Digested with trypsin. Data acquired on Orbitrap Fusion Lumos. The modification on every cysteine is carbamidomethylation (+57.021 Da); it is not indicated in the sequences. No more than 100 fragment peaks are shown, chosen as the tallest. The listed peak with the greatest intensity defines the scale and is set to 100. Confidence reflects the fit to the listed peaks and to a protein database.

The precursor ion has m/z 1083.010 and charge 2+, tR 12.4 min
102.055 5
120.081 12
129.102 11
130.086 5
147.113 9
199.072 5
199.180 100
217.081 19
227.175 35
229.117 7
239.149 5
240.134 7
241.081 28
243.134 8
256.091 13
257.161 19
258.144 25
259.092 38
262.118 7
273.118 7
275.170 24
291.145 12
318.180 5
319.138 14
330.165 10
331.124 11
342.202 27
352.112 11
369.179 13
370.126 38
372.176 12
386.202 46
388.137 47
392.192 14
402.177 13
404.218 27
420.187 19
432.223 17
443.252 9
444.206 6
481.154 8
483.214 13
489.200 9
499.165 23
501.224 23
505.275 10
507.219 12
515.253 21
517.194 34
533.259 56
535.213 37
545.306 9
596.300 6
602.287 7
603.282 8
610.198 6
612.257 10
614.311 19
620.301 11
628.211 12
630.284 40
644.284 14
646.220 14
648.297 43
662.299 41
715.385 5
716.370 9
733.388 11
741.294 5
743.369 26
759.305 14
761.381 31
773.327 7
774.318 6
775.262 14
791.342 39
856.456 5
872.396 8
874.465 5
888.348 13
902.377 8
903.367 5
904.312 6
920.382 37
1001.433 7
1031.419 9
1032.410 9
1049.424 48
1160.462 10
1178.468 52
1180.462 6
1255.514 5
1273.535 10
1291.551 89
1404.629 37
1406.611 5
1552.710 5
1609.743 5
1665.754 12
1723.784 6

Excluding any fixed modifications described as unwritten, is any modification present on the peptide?
Negative.

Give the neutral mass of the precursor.
Using (m/z − 1.00728) × 2, the mass is 2164.005 Da.

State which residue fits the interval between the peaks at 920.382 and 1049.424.
Taking the difference yields 129.042, in agreement with glutamate (E), residue mass 129.043.

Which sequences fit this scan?
- IIDTGGGFILEEEEEEEQK, probability 0.99

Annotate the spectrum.
102.055 = imm(E), 120.081 = imm(F), 129.102 = y1-H2O, 130.086 = y1-NH3, 147.113 = y1, 199.072 = int(DT-H2O), 199.180 = a2, 217.081 = int(DT), 227.175 = b2, 229.117 = int(ID), 241.081 = int(EE-H2O), 243.134 = int(LE), 257.161 = y2-H2O, 258.144 = y2-NH3, 259.092 = int(EE), 262.118 = int(GGF), 273.118 = int(TGGG), 275.170 = y2, 318.180 = int(GFI), 319.138 = int(GGGF), 330.165 = int(IDT), 331.124 = int(DTGG), 342.202 = b3, 370.126 = int(EEE-H2O), 372.176 = int(LEE), 386.202 = y3-H2O, 388.137 = int(EEE), 404.218 = y3, 443.252 = b4, 533.259 = y4, 596.300 = b7-H2O, 614.311 = b7, 644.284 = y5-H2O, 662.299 = y5, 733.388 = a8, 743.369 = b8-H2O, 761.381 = b8, 773.327 = y6-H2O, 774.318 = y6-NH3, 791.342 = y6, 856.456 = b9-H2O, 874.465 = b9, 902.377 = y7-H2O, 920.382 = y7, 1031.419 = y8-H2O, 1049.424 = y8, 1160.462 = y9-H2O, 1178.468 = y9, 1273.535 = y10-H2O, 1291.551 = y10, 1404.629 = y11, 1665.754 = y14

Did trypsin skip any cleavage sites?
Count: 0.

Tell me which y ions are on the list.
y1, y2, y3, y4, y5, y6, y7, y8, y9, y10, y11 and y14.

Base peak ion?
At m/z 199.180: a2, corresponding to the first 2 residues (II), charge 1+, minus CO.